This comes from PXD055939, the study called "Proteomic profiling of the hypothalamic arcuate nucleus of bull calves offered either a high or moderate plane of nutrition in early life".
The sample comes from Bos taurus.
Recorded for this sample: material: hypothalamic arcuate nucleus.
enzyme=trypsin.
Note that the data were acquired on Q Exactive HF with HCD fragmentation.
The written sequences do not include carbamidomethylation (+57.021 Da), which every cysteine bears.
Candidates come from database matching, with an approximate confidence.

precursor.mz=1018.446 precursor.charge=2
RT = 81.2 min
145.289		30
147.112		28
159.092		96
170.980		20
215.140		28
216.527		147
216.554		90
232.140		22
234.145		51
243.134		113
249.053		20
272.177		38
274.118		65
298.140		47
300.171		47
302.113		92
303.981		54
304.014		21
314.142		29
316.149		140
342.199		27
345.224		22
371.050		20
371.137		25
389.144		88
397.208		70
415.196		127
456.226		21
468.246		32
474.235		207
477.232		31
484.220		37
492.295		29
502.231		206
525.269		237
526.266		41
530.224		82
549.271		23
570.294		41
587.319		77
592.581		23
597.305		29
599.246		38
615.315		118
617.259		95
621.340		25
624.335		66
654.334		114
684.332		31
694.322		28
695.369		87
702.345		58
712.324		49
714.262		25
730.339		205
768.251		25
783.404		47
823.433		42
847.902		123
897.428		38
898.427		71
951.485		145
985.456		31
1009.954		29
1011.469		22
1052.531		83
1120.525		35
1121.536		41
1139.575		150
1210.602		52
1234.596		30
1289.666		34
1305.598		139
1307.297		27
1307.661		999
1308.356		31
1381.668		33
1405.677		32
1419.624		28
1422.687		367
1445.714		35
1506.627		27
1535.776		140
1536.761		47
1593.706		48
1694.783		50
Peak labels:
m/z 232.140: y2 +GR
m/z 345.224: y3 +L
m/z 492.295: y4 +F
m/z 621.340: y5 +E
m/z 1305.598: y11
m/z 1419.624: y12 +N
m/z 1593.706: y14 +SS
m/z 314.142: b3 +NAQ
m/z 530.224: b5 +ES
m/z 617.259: b6 +S
m/z 599.246: b6-H2O
m/z 714.262: b7-NH3
m/z 502.231: a5
Suggested sequence: NAQESSNPEDEVDEFLGR (strong)
Modified residues: none
Calculated mass: 2034.8767 Da
Measured neutral mass: 2034.877 Da
Residues whose order the peaks leave open: N1-Q3, P8-D13, G17-R18